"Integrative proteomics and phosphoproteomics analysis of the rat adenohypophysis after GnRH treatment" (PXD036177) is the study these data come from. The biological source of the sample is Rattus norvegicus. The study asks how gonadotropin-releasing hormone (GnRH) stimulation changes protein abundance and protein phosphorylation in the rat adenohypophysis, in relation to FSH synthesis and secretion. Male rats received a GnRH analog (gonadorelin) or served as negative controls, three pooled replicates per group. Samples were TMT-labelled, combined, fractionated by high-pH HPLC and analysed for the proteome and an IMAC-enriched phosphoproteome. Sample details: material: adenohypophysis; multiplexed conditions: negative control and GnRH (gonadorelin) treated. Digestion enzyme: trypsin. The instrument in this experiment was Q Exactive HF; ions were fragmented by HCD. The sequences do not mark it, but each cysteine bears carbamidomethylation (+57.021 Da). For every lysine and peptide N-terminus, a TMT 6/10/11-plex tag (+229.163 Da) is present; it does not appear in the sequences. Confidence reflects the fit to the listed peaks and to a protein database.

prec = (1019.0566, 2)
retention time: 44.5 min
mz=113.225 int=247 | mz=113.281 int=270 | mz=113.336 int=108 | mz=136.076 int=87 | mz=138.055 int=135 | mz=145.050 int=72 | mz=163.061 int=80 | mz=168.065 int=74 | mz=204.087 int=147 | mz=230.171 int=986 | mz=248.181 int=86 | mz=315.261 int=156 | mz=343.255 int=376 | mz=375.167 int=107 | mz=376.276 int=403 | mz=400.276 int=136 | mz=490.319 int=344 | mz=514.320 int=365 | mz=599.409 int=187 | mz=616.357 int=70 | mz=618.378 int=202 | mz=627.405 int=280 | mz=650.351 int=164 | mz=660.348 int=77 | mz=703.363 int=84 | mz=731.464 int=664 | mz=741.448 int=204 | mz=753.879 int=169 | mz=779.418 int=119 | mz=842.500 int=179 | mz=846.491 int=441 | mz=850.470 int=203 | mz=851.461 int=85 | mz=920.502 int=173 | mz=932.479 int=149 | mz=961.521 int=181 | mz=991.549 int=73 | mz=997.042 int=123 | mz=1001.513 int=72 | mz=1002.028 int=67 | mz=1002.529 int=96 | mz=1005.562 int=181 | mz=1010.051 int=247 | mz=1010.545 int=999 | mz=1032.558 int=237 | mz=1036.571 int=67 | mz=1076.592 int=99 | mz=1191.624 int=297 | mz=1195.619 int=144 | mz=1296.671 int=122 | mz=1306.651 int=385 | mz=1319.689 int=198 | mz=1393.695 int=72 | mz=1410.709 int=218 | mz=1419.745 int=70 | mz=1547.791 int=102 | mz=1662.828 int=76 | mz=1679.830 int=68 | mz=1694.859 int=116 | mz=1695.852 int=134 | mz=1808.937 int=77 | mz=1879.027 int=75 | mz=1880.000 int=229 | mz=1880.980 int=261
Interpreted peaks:
immonium Y 136.076
tag ion 230.171
a1 315.261
b1 343.255
y1 376.276
b2 400.276
y2 490.319
b3 514.320
a4 599.409
y3 618.378
b4 627.405
y4 731.464
b5 741.448
b6 842.500
y5 846.491
y6 961.521
b7 1005.562
parent-H2O 2+ 1010.051
parent-NH3 2+ 1010.545
y7 1032.558
b8 1076.592
b9 1191.624
y8 1195.619
y9 1296.671
b10 1306.651
y10-NH3 1393.695
y10 1410.709
b11 1419.745
b12 1547.791
y13 1694.859
y13 isotope 1695.852
Suggested sequence: LGNINTYADDLQNK
Reliability: secure, 99%
Theoretical neutral mass: 2036.0944 Da | Matched intensity: 68% | Organism: Rattus norvegicus | Neutral mass: 2036.099 Da